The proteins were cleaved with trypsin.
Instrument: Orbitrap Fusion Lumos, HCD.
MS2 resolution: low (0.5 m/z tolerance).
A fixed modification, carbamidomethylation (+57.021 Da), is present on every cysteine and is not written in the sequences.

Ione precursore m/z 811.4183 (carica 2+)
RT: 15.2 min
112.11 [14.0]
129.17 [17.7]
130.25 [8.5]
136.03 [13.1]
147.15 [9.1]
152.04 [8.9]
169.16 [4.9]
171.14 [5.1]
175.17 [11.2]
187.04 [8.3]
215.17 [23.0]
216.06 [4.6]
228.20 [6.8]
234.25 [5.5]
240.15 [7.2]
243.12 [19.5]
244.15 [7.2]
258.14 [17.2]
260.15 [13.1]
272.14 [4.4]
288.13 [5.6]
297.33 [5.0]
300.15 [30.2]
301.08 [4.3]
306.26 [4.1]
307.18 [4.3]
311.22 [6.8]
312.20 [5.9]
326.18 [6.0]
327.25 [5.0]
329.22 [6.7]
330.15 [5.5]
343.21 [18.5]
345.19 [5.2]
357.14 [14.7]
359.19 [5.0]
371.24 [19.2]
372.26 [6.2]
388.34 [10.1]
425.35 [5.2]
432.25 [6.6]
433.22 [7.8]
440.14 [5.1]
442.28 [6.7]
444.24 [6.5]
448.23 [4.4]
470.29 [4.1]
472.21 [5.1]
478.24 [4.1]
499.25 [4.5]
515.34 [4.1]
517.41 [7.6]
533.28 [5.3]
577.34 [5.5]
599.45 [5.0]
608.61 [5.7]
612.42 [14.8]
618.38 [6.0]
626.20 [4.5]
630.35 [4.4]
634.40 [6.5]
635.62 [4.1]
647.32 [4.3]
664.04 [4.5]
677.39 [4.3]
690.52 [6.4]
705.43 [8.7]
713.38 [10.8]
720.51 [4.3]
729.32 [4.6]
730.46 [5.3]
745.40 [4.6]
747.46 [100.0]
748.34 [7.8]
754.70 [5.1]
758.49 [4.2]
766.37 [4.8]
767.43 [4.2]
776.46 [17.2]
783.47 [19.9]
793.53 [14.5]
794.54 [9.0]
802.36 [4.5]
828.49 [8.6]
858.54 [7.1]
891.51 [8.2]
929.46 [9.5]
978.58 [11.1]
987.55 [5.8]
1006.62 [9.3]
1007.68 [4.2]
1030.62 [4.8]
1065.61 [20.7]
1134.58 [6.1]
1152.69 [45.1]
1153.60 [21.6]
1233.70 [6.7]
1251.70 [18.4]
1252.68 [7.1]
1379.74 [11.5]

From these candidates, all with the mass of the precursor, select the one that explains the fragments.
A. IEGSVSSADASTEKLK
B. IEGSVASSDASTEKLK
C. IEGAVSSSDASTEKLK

Candidate C, IEGAVSSSDASTEKLK.

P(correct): 99%
Identified fragments: [(129.17, "y1-H2O"), (147.15, "y1"), (215.17, "a2"), (243.12, "b2"), (260.15, "y2"), (272.14, "a3"), (300.15, "b3"), (343.21, "a4"), (371.24, "b4"), (372.26, "b4 isotope"), (388.34, "y3"), (442.28, "a5"), (470.29, "b5"), (517.41, "y4"), (533.28, "y10 2+"), (618.38, "y5"), (690.52, "y14 2+"), (705.43, "y6"), (713.38, "b8-H2O"), (758.49, "y7-H2O"), (776.46, "y7"), (828.49, "b9-H2O"), (891.51, "y8"), (978.58, "y9"), (1065.61, "y10"), (1134.58, "y11-H2O"), (1152.69, "y11"), (1153.60, "y11 isotope"), (1233.70, "y12-H2O"), (1251.70, "y12"), (1252.68, "y12 isotope"), (1379.74, "y14")]